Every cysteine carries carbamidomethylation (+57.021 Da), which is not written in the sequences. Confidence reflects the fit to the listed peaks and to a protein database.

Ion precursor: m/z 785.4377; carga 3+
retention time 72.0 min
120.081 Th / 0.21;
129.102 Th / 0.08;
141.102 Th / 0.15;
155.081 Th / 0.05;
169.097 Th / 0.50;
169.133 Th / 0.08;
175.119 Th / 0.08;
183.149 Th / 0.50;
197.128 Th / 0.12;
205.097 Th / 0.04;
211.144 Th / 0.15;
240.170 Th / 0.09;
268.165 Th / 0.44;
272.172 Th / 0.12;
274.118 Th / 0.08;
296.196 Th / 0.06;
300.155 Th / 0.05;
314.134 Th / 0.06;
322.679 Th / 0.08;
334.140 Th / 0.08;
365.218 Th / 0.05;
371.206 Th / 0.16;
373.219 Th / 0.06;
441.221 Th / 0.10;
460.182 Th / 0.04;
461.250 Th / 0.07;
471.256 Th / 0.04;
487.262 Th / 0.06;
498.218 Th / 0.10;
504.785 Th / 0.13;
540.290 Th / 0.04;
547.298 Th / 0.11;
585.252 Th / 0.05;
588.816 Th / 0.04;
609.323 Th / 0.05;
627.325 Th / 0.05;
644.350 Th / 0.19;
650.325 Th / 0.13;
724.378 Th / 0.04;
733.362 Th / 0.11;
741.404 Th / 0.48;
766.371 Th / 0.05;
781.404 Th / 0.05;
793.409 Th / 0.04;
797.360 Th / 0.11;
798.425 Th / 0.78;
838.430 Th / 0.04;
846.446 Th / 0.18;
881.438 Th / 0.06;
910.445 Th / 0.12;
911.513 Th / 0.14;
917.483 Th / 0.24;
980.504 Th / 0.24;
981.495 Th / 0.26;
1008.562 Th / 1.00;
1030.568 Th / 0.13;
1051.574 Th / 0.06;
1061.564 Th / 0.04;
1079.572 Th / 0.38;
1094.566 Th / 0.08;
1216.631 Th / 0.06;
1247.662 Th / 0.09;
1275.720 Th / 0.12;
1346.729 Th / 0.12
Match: KASPSPTDPVVPAVPIGPPPAGFR
Conf.: high, 99%
Mods: none | Elemental formula: C109H172N28O30 | Mass error: +5.0 ppm
Ion assignments: Imm-F = 120.081 | PA-CO internal = 141.102 | GP internal = 155.081 | PA internal = 169.097 | PV-CO internal = 169.133 | y1 = 175.119 | PI-CO internal = 183.149 | PV internal = 197.128 | GF internal = 205.097 | PI internal = 211.144 | VPA internal = 268.165 | PVV internal = 296.196 | PTD internal = 314.134 | y6 2+ = 322.679 | PAVP internal = 365.218 | y7 2+ = 371.206 | b9 2+ = 441.221 | b5 = 471.256 | PSPTD internal = 498.218 | y10 2+ = 504.785 | b11 2+ = 540.290 | y5 = 547.298 | b12 2+ = 588.816 | PTDPVV internal = 609.323 | y6-NH3 = 627.325 | y6 = 644.350 | y7-NH3 = 724.378 | y7 = 741.404 | b8-H2O = 766.371 | y8-NH3 = 781.404 | y8 = 798.425 | b9 = 881.438 | y9 = 911.513 | b10 = 980.504 | y10 = 1008.562 | a11 = 1051.574 | b11-H2O = 1061.564 | b11 = 1079.572 | b13 = 1247.662 | y13 = 1275.720 | b14 = 1346.729

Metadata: The specimen is from Homo sapiens. Sample conditions: clinical group: histologically normal; time: fetal; material: liver; extract: basic reversed-phase peptide fractionation; method: basic reversed-phase fractionation, LTQ Orbitrap Elite; fraction: 25. The spectra were recorded with HCD fragmentation.